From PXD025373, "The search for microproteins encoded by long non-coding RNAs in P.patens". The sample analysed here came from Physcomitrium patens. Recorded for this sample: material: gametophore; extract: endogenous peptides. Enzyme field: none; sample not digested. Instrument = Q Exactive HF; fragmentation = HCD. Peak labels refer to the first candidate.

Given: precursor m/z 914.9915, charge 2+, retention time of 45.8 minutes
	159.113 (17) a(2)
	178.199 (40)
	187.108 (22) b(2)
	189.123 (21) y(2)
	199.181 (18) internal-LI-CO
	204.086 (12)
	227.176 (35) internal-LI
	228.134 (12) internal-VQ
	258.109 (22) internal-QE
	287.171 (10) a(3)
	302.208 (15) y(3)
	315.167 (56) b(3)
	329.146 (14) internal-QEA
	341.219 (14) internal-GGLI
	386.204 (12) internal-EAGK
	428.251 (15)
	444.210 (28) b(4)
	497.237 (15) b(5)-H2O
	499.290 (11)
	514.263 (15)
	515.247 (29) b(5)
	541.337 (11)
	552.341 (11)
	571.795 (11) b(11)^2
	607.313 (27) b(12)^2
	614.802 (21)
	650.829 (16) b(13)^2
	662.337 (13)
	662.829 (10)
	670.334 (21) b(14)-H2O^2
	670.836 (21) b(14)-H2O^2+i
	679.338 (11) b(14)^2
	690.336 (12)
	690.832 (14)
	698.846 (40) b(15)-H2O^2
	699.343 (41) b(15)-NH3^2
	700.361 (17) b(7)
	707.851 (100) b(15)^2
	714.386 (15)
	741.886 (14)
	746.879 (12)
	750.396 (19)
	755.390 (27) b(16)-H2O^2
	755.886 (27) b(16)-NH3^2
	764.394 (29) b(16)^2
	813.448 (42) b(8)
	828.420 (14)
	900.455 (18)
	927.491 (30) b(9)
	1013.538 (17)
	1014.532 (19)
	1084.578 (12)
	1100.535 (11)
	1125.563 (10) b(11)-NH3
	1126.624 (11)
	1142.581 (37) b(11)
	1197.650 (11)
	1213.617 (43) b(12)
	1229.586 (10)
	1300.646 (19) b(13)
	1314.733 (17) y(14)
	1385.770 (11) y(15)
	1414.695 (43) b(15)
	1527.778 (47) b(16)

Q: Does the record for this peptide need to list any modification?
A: Modifications to report: none.

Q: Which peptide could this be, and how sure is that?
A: SVQEAGKINSQASGGLILG - 99%

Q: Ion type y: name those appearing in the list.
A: y2, y3, y14 and y15.

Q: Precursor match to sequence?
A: That is an error of -0.3 ppm, since the calculated m/z is 914.9918.